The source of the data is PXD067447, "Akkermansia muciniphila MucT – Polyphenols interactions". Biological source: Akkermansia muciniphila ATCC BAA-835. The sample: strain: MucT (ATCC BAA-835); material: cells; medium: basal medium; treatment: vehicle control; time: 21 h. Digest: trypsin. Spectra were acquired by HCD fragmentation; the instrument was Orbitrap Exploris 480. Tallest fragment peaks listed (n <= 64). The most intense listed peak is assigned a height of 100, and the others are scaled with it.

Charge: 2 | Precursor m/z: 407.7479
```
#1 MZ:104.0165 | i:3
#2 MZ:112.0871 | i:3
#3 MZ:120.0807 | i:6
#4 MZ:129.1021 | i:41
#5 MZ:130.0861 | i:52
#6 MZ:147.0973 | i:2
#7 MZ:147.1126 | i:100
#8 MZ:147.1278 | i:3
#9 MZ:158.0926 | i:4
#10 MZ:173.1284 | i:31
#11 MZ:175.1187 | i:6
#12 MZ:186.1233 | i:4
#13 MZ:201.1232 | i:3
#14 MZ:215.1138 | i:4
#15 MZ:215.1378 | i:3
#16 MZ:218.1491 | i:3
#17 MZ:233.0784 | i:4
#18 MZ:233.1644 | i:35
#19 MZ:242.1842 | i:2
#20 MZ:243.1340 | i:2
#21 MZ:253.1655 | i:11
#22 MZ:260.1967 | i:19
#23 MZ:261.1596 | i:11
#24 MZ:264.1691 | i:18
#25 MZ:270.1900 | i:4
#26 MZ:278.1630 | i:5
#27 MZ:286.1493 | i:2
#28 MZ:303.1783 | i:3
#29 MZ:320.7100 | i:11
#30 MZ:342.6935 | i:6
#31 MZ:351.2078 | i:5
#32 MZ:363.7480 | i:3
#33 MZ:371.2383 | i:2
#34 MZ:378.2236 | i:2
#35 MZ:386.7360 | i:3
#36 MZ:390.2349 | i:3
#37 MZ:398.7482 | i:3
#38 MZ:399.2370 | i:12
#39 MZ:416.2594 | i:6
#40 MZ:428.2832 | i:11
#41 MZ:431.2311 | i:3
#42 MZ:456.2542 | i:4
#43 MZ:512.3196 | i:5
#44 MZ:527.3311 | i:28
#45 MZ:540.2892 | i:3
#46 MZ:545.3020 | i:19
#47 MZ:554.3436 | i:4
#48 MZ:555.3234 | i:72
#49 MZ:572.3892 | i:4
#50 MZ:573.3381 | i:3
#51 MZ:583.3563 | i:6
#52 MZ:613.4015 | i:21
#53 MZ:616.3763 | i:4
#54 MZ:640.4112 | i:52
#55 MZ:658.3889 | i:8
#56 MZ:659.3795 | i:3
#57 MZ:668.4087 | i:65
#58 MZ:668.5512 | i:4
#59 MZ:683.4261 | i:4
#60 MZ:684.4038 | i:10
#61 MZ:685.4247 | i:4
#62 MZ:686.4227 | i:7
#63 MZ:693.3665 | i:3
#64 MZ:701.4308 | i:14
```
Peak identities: y1 at 175.1187 | y3 at 303.1783 | y4 at 416.2594 | y5 at 545.3020 | y6(2+) at 351.2078 | b2 at 270.1900 | b3 at 399.2370 | b4 at 512.3196 | b5 at 583.3563 | y1-NH3 at 158.0926 | y2-NH3 at 215.1138 | y3-NH3 at 286.1493 | y6-NH3(2+) at 342.6935 | b2-NH3 at 253.1655 | a3 at 371.2383 | prec-H2O(2+) at 398.7482 | imm(R-NH3) at 112.0871
Peptide candidates: {"LREIAGR": "good"}
Calculated monoisotopic mass: 813.4821 Da; Cleavages seen: 6 of 6; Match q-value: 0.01; Protein match: LicD family protein (Amuc_1746, B2UMK8); Residues: 19-25; Species: Akkermansia muciniphila; Measured neutral mass: 813.481 Da; Residues the ladder does not order: none